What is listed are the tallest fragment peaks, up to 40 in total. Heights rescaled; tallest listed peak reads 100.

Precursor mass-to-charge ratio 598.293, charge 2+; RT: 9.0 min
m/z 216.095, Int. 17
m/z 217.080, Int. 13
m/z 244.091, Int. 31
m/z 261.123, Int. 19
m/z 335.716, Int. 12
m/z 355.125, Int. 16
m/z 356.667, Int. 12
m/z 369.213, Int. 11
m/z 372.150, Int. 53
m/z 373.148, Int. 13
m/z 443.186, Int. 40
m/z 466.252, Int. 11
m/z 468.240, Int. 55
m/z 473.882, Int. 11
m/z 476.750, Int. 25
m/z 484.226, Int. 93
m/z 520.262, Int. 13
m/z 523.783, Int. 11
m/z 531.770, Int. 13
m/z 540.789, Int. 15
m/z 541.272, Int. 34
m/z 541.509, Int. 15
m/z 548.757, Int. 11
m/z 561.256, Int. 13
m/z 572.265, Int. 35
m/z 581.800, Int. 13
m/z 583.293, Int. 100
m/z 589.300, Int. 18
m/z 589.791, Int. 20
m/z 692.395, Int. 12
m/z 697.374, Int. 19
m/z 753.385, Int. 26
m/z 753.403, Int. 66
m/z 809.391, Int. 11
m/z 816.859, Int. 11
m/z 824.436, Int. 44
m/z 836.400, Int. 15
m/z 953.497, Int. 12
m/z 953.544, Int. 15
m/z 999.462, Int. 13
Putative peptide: NEQAGIVGHRD (prob. 99%)
Formula: C48H78N18O18; Intensity explained: 59%; Bonds covered: 7 of 10; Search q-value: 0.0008; From protein: Late embryogenesis abundant protein D-34-like (LOC101515330, A0A1S2XYX3); Location: 68-78; Species: Cicer arietinum; Neutral mass: 1194.571 Da; Peptide ends: one end was not made by the enzyme; Order not fixed by the main ion series: G5-I6, G8-R10
Peak labels: 484.226 is y4; 583.293 is y5; 753.403 is y7; 824.436 is y8; 476.750 is y9^2+; 541.272 is y10^2+; 244.091 is b2; 372.150 is b3; 443.186 is b4; 531.770 is b10^2+; 468.240 is y9-NH3^2+; 355.125 is b3-NH3; 216.095 is a2

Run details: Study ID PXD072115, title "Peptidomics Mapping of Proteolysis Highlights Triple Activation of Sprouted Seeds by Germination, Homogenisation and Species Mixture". Acquired on timsTOF Pro.